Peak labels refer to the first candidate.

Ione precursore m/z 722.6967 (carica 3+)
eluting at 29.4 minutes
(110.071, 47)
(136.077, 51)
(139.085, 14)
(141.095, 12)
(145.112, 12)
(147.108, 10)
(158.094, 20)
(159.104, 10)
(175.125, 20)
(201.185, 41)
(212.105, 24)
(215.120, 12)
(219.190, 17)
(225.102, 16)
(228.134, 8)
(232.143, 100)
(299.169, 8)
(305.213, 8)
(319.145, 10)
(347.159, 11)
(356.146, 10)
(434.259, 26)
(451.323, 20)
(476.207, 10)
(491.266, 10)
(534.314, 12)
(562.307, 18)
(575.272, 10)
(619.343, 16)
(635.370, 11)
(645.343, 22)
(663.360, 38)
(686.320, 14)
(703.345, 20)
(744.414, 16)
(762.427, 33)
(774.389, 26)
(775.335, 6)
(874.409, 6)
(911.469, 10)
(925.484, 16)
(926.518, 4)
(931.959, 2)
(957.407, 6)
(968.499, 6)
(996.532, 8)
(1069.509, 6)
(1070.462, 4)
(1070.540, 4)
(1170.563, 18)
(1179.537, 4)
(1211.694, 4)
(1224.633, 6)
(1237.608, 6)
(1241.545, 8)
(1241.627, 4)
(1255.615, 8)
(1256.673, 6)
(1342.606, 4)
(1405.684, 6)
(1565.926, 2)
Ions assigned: 232.143 y2+ +GR, 476.207 y4+ +ED, 575.272 y5+ +V, 703.345 y6+ +Q, 774.389 y7+ +A, 1069.509 y10+ +GTH, 1170.563 y11+ +T, 434.259 b1+ +[iTRAQ8plex]-E, 562.307 b3+ +GA, 663.360 b4+ +T, 762.427 b5+ +V, 925.484 b6+ +Y, 996.532 b7+ +A, 158.094 y1-NH3+, 686.320 y6-NH3+, 645.343 b4-H2O+, 744.414 b5-H2O+, 534.314 a3+, 635.370 a4+, 228.134 internal QV, 110.071 Imm-H, 136.077 Imm-Y, 305.213 intact tag
Match: [iTRAQ8plex]-EGATVYATGTHAQVEDGR
Chance of being right: 99%
Modifications: an iTRAQ 8-plex tag on the N-terminus | Chemical formula: C84[13C]7H144N27[15N]O33 | Calculated mass: 2165.0656 Da | Mass error: +1.2 ppm | Matched intensity: 59% | Backbone bonds with an ion: 12 of 17 | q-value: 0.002 | Source protein: Pyrroline-5-carboxylate reductase 1, mitochondrial (PYCR1, P32322) | Taxon: Homo sapiens | Order taken from the database: G2-A3, G9-H11, E15-D16, G17-R18

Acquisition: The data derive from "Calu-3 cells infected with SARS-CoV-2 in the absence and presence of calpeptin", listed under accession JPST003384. The sample was prepared from Homo sapiens. The sample: strain: Calu-3; material: cells. Peptides were produced with trypsin as the protease. Mass spectrometer used: TripleTOF 5600.